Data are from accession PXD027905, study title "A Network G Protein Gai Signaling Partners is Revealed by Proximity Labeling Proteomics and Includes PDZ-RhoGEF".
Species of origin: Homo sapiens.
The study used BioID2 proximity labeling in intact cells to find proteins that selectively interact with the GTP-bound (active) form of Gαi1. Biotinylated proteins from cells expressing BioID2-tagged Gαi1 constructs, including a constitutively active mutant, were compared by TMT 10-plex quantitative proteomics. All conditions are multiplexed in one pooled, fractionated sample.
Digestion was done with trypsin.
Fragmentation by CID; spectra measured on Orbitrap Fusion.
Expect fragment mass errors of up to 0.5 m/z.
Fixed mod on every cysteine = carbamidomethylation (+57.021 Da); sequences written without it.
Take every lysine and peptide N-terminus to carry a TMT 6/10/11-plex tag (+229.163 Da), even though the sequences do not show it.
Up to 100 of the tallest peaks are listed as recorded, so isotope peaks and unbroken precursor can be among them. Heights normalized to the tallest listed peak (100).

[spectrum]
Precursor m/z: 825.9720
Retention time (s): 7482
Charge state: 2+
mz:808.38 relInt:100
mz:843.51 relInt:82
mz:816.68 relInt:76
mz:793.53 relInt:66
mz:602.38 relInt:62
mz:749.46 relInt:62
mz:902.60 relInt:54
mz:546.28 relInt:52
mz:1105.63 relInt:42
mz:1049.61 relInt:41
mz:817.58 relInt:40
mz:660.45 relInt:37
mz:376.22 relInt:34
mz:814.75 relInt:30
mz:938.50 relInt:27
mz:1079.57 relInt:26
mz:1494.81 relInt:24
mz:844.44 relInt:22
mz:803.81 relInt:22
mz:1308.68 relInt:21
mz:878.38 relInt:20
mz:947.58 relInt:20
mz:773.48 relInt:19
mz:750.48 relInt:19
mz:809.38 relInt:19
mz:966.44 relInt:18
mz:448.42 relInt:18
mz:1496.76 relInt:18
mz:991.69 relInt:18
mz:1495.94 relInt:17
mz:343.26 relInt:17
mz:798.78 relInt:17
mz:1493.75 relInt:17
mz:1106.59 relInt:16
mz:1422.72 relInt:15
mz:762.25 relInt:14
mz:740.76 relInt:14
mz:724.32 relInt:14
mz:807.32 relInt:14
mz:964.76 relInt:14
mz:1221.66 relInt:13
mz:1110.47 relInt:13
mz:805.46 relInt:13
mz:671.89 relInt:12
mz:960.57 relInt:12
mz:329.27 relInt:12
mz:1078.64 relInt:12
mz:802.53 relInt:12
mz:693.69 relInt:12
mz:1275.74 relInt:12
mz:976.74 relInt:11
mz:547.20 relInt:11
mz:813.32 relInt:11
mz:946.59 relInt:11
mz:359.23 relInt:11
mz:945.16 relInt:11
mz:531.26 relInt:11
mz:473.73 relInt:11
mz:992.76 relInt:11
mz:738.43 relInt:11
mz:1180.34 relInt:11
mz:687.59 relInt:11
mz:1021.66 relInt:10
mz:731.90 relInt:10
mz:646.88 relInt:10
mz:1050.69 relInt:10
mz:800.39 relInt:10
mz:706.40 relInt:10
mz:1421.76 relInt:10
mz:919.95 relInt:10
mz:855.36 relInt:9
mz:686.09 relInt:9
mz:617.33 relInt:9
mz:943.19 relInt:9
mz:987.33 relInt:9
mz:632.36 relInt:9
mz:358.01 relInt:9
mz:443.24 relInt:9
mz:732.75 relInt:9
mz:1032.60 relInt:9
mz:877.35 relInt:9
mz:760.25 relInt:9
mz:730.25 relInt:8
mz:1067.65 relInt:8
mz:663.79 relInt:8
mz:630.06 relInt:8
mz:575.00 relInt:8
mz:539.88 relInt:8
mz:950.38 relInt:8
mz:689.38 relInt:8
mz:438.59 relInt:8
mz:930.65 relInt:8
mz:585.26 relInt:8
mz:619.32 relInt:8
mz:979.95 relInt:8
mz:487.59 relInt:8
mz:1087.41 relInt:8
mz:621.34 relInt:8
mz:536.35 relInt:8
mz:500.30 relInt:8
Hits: {"ISTEIEFPEK": "almost certain"}
Molecular formula: C70[13C]8H125N13[15N]2O23; Calculated mass: 1649.9282 Da; Precursor error: +0.8 ppm; Explained intensity: 31%; Cleavages seen: 8 of 9; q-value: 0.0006; Precursor neutral mass: 1649.929 Da
Fragment assignments: 376.22 [y_1], 602.38 [y_3], 749.46 [y_4], 878.38 [y_5], 991.69 [y_6], 1221.66 [y_8], 1308.68 [y_9], 343.26 [b_1], 531.26 [b_3], 660.45 [b_4], 773.48 [b_5], 902.60 [b_6], 1049.61 [b_7], 1275.74 [b_9], 359.23 [y_1-NH3], 487.59 [y_6-H2O++], 632.36 [a_4], 816.68 [precursor-H2O++], 750.48 [y_4 isotope], 992.76 [y_6 isotope], 1050.69 [b_7 isotope]